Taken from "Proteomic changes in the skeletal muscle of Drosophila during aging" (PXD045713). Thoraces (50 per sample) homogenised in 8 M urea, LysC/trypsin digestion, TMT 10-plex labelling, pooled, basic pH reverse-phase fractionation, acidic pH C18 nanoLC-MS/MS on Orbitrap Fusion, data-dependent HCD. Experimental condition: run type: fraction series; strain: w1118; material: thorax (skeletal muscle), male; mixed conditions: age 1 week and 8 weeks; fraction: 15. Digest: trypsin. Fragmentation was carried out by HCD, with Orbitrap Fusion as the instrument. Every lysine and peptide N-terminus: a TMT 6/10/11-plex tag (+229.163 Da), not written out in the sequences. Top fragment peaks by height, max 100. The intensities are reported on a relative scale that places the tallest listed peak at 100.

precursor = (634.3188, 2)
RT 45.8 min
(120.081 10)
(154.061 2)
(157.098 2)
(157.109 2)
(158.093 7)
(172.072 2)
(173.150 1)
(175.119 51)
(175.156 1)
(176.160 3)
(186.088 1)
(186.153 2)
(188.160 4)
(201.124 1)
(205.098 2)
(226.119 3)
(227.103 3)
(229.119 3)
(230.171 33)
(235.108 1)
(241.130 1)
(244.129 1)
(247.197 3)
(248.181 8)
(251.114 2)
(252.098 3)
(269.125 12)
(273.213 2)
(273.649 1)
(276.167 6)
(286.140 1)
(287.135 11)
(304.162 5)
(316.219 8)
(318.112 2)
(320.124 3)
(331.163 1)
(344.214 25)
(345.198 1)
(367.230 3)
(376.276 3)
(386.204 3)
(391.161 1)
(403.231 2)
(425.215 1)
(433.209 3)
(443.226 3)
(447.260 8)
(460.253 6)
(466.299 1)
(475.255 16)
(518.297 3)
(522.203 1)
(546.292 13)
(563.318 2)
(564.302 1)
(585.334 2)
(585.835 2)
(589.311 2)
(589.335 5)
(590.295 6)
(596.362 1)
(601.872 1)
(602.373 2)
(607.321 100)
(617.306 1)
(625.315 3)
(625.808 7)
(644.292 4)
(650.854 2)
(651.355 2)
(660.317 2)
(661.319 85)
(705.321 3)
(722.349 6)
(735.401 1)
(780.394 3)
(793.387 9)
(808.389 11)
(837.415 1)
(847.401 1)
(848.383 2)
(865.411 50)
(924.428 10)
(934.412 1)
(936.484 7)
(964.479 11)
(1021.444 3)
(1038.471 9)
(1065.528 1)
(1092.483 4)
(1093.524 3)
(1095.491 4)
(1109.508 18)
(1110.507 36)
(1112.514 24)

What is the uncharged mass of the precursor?
That works out to 1266.623 Da: (m/z − 1.00728) × 2.

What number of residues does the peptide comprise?
It contains 9 residues.

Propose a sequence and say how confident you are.
NMADFGVER
Confidence: near certain
Could also be: none

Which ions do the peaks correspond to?
120.081 (imm F); 157.098 (int GV); 157.109 (y1-H2O); 158.093 (y1-NH3); 175.119 (y1); 201.124 (int VE-CO); 205.098 (int FG); 229.119 (int VE); 230.171 (tag ion); 286.140 (int GVE); 287.135 (y2-NH3); 304.162 (y2); 316.219 (a1); 318.112 (int MAD); 320.124 (int DFG); 344.214 (b1); 386.204 (y3-NH3); 391.161 (int ADFG); 403.231 (y3); 433.209 (int FGVE); 443.226 (y4-NH3); 447.260 (a2); 460.253 (y4); 475.255 (b2); 518.297 (a3); 546.292 (b3); 589.311 (y5-H2O); 590.295 (y5-NH3); 607.321 (y5); 625.315 (prec-H2O^2+); 625.808 (prec-NH3^2+); 644.292 (b4-NH3); 661.319 (b4); 705.321 (y6-NH3); 722.349 (y6); 780.394 (a5); 793.387 (y7); 808.389 (b5); 837.415 (a6); 847.401 (b6-H2O); 848.383 (b6-NH3); 865.411 (b6); 924.428 (y8); 936.484 (a7); 964.479 (b7); 1065.528 (a8); 1093.524 (b8)

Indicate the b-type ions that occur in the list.
b1, b2, b3, b4, b5, b6, b7 and b8.